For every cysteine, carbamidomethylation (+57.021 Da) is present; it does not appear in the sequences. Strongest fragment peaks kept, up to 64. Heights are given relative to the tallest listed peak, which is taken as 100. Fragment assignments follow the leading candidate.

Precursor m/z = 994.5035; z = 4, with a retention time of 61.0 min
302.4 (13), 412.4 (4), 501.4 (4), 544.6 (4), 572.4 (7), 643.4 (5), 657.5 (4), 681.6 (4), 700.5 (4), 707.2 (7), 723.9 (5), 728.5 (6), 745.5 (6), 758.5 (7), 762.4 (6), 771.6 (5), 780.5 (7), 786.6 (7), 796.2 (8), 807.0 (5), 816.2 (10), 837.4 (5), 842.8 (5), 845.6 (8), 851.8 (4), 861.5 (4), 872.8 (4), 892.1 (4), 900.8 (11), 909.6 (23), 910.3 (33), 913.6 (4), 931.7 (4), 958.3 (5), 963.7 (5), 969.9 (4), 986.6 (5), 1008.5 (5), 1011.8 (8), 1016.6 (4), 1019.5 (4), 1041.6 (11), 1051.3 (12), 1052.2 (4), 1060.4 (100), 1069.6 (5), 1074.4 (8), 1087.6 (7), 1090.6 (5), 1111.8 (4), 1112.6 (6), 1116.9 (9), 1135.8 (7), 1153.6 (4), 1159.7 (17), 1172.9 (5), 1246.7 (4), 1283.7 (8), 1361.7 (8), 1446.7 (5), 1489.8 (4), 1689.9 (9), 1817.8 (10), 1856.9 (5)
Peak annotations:
302.4  y2
758.5  y6
1011.8  y19++
1060.4  y20++
1116.9  y21++
986.6  b10
1087.6  b11
544.6  b11++
1283.7  b13
1446.7  b14
723.9  b14++
780.5  b15++
816.2  b16++
872.8  b17++
1856.9  b18
1041.6  y9-H2O
1051.3  y20-H2O++
1069.6  b11-H2O
572.4  a6
ID: ATKSPDEGAETPVYLALLPPGANGPHGQFVSDKTVQPW (90%)
Intensity explained: 43%
Cleavages seen: 11 of 37
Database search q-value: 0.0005

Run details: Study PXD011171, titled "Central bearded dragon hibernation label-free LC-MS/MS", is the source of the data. In terms of species, the sample is from Pogona vitticeps. The digesting enzyme was trypsin. Instrument | Orbitrap Fusion Lumos. Fragment masses are of low resolution, good to about 0.5 m/z.